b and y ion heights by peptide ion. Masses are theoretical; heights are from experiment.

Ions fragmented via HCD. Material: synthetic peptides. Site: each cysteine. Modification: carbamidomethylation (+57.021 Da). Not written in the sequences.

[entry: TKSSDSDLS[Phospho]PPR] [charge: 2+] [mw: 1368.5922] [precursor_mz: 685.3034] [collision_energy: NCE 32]
mass, Abundance, Annotation
1140.457, 360, y10
1053.425, 130, y9
851.366, 80, y7
649.307, 80, y5
634.780, 80, y11^2
519.241, 70, b5
369.224, 999, y3
317.182, 130, b3
272.172, 60, y2
230.150, 589, b2
175.119, 230, y1
//

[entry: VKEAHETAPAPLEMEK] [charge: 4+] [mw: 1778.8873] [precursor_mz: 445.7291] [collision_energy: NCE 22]
mass, Abundance, Annotation
866.437, 40, b8
746.375, 280, y6
649.323, 190, y5
622.835, 20, b12^2
566.293, 80, b11^2
536.238, 260, y4
517.767, 999, b10^2
482.248, 150, b9^2
433.722, 599, b8^2
407.196, 60, y3
377.865, 30, b11^3
373.691, 639, y6^2
321.835, 20, b9^3
276.155, 20, y2
147.113, 30, y1
//

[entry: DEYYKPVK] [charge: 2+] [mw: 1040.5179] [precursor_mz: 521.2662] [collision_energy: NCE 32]
mass, Abundance, Annotation
797.456, 769, y6
796.351, 80, b6
634.392, 519, y5
571.203, 50, b4
471.329, 300, y4
463.753, 110, y7^2
408.140, 250, b3
399.231, 340, y6^2
343.234, 999, y3
245.077, 629, b2
147.113, 290, y1
//

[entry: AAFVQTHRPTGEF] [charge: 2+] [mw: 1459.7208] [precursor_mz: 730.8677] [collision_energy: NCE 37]
mass, Abundance, Annotation
1318.654, 120, y11
1171.585, 430, y10
1072.517, 989, y9
944.458, 979, y8
911.485, 80, b8
843.411, 609, y7
706.352, 430, y6
659.831, 60, y11^2
586.296, 70, y10^2
550.251, 230, y5
389.218, 180, b4
378.195, 50, b7^2
290.150, 999, b3
166.086, 160, y1
143.081, 190, b2
//

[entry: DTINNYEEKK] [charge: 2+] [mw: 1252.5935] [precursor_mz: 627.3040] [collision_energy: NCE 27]
mass, Abundance, Annotation
1107.495, 10, b9
1037.526, 270, y8
979.400, 30, b8
924.442, 999, y7
850.358, 30, b7
810.399, 310, y6
721.315, 60, b6
696.356, 180, y5
569.791, 420, y9^2
558.252, 60, b5
533.293, 110, y4
519.267, 659, y8^2
462.725, 160, y7^2
444.209, 60, b4
404.250, 130, y3
330.166, 80, b3
275.208, 240, y2
217.082, 400, b2
147.113, 160, y1
//

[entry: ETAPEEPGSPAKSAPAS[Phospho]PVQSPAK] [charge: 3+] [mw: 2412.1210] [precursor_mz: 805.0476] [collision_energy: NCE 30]
mass, Abundance, Annotation
1352.633, 35, b14
1219.572, 70, y12
1132.540, 35, y11
1092.023, 70, y22^2
1061.503, 193, y10
1056.504, 333, y21^2
943.456, 123, y19^2
893.413, 53, y8
878.935, 999, y18^2
758.382, 140, y15^2
726.414, 245, y7
674.337, 18, y13^2
657.273, 53, b6
531.255, 193, y10^2
530.293, 53, y5
528.230, 35, b5
402.235, 123, y4
363.711, 35, y7^2
315.203, 105, y3
302.135, 53, b3
231.098, 53, b2
147.113, 53, y1
//

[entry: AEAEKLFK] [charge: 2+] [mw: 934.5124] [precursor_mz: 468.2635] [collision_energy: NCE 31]
mass, Abundance, Annotation
864.483, 160, y7
789.414, 40, b7
735.440, 999, y6
664.403, 200, y5
642.346, 90, b6
535.360, 180, y4
432.745, 130, y7^2
407.265, 140, y3
401.167, 40, b4
368.224, 250, y6^2
294.181, 150, y2
272.124, 80, b3
201.087, 559, b2
147.113, 170, y1
//

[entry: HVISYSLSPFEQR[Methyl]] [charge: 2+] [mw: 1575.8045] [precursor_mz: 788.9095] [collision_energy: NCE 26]
mass, Abundance, Annotation
1439.753, 90, y12
1340.684, 999, y11
1260.626, 50, b11
1227.600, 480, y10
1140.568, 170, y9
977.505, 320, y8
890.473, 140, y7
887.462, 130, b8
800.430, 110, b7
777.389, 320, y6
690.357, 220, y5
687.346, 70, b6
600.314, 80, b5
437.251, 90, b4
350.219, 270, b3
317.193, 70, y2
237.135, 939, b2
189.135, 10, y1
//

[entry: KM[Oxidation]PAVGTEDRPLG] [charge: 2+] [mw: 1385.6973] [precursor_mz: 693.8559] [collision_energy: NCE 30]
mass, Abundance, Annotation
1258.610, 30, y12
1111.574, 999, y11
1014.521, 60, y10
943.484, 130, y9
844.416, 280, y8
787.394, 30, y7
686.347, 30, y6
656.340, 30, b12^2
629.808, 120, y12^2
557.304, 50, y5
556.291, 240, y11^2
551.271, 10, b10^2
543.296, 40, b5
444.228, 10, b4
442.277, 90, y4
286.176, 30, y3
276.138, 360, b2
//

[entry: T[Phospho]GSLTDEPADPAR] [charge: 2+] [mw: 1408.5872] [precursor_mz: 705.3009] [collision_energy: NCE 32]
mass, Abundance, Annotation
1228.580, 30, y12
1084.527, 280, y10
971.443, 639, y9
870.395, 470, y8
755.368, 320, y7
626.326, 859, y6
529.273, 30, y5
458.236, 50, y4
343.209, 999, y3
326.075, 130, b3
313.666, 20, y6^2
239.043, 60, b2
175.119, 90, y1
//

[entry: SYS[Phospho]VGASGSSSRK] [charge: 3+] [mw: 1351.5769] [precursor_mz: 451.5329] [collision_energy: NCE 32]
mass, Abundance, Annotation
935.490, 30, y10
836.422, 549, y9
779.401, 390, y8
708.363, 999, y7
621.331, 819, y6
564.310, 480, y5
551.748, 70, y11^2
477.278, 470, y4
468.249, 300, y10^2
418.715, 889, y9^2
418.101, 80, b3
390.204, 160, y8^2
354.685, 609, y7^2
311.169, 160, y6^2
303.214, 30, y2
282.659, 170, y5^2
251.103, 330, b2
239.143, 110, y4^2
147.113, 110, y1
//

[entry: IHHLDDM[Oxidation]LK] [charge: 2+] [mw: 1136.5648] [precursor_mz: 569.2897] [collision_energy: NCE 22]
mass, Abundance, Annotation
991.467, 40, b8
887.429, 999, y7
878.383, 20, b7
750.370, 210, y6
731.347, 50, b6
637.286, 80, y5
616.320, 80, b5
522.259, 90, y4
512.748, 519, y8^2
501.293, 40, b4
496.237, 20, b8^2
444.218, 320, y7^2
439.695, 20, b7^2
407.232, 60, y3
388.209, 190, b3
251.150, 999, b2
147.113, 30, y1
//